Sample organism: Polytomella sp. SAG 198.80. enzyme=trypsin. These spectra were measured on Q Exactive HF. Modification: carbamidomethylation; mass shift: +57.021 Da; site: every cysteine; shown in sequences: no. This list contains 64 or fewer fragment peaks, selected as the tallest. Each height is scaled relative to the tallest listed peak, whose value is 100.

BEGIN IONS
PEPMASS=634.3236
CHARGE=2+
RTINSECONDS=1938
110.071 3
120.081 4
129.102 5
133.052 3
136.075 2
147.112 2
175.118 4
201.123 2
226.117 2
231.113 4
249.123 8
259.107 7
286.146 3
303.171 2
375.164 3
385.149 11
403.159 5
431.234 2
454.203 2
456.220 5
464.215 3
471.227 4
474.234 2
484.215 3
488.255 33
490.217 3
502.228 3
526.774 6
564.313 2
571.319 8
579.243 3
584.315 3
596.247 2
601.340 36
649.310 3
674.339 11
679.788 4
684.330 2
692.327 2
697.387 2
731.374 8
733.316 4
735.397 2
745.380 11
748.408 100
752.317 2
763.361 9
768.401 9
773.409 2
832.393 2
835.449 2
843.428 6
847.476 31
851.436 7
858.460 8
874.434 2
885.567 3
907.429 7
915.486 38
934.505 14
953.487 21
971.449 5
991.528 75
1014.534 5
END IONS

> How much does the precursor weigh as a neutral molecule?
The calculation (m/z − 1.00728) × 2 returns 1266.633 Da.

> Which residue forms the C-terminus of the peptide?
Arginine (R).

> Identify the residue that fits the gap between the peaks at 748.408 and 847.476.
Gap: 99.068 | Match: valine (V) | Residue mass: 99.068

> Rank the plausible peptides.
EFGSVFLGQQR [0.99]

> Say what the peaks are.
748.408 y6+; 991.528 y9+; 601.340 y5+; 488.255 y4+; 847.476 y7+; 934.505 y8+; 731.374 y6-NH3+; 249.123 a2+; 259.107 b2-H2O+; 403.159 b4-H2O+; 175.118 y1+; 120.081 F immonium; 471.227 y4-NH3+; 584.315 y5-NH3+; 286.146 y2-NH3+; 502.228 b5-H2O+; 431.234 y3+

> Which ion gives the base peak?
The ion y6+ gives the peak at m/z 748.408; it corresponds to the last 6 residues (FLGQQR), charge 1+.

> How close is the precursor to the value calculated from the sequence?
The calculated m/z comes out at 634.3251, for an error of -2.4 ppm.